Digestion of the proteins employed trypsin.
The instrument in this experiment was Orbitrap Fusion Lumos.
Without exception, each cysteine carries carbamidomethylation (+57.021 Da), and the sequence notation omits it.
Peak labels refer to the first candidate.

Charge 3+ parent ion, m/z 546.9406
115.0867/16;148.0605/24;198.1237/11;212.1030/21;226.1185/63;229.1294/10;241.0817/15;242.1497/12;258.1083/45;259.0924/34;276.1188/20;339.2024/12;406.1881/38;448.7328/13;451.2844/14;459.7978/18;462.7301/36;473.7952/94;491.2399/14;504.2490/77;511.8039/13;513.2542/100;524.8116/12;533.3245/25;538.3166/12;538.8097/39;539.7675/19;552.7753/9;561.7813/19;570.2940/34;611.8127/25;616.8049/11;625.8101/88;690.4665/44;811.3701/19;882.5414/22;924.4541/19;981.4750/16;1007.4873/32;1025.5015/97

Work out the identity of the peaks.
[(148.0605, "y1"), (276.1188, "y2"), (811.3701, "b7"), (406.1881, "b7++"), (924.4541, "b8"), (462.7301, "b8++"), (1025.5015, "b9"), (513.2542, "b9++"), (561.7813, "b10++"), (625.8101, "b11++"), (258.1083, "y2-H2O"), (259.0924, "y2-NH3"), (1007.4873, "b9-H2O"), (504.2490, "b9-H2O++"), (552.7753, "b10-H2O++"), (616.8049, "b11-H2O++"), (198.1237, "PQ-CO internal"), (226.1185, "PQ internal"), (242.1497, "QI internal"), (339.2024, "PQI internal")]

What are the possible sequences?
  RTVSHDDLTPQIQE (99%)

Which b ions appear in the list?
b7, b8, b9, b10 and b11.

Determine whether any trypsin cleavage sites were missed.
Uncut after R1; total 1.